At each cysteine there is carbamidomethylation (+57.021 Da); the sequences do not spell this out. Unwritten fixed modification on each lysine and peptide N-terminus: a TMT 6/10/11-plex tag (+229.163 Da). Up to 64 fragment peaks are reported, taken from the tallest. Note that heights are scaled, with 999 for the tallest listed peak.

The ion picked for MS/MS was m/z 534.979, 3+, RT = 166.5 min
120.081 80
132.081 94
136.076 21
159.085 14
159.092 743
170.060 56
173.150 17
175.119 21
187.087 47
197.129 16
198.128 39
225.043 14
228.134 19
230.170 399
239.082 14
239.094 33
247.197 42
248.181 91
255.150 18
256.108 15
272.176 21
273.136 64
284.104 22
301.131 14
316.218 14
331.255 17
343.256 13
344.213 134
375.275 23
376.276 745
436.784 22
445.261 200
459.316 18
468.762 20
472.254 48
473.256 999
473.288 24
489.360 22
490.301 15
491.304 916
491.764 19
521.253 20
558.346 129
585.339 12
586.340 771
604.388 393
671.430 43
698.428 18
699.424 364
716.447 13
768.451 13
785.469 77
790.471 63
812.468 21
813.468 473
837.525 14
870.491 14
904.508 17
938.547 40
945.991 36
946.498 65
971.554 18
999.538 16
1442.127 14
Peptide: NEIINWLDK (99%)
Modifications: only the fixed ones; Formula: C68[13C]8H121N15[15N]2O20; Intensity explained: 85%; Organism: Homo sapiens; Precursor neutral mass: 1601.915 Da; Termini: one end was not made by the enzyme
Peaks accounted for:
b_2: 473.26
y_2: 491.30
b_3: 586.34
y_1: 376.28
imm(W): 159.09
b_5: 813.47
cleaved tag: 230.17
y_3: 604.39
b_4: 699.42
a_2: 445.26
b_1: 344.21
a_3: 558.35
a_5: 785.47
internal NW-CO: 273.14
y_4: 790.47
a_4: 671.43
y_2-H2O: 473.29
internal IN: 228.13
a_6: 971.55
y_5: 904.51
b_6: 999.54
a_1: 316.22
internal NW: 301.13

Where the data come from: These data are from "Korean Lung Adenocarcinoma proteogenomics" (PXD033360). The sample analysed here came from Homo sapiens. Conditions of this sample: material: lung tissue; clinical group: never-smoker lung adenocarcinoma without EGFR or ALK alteration; extract: tryptic peptides, high-pH reversed-phase fraction, global proteome; fraction: 8. The protease here was trypsin. Spectra were acquired by HCD fragmentation; the instrument was Q Exactive.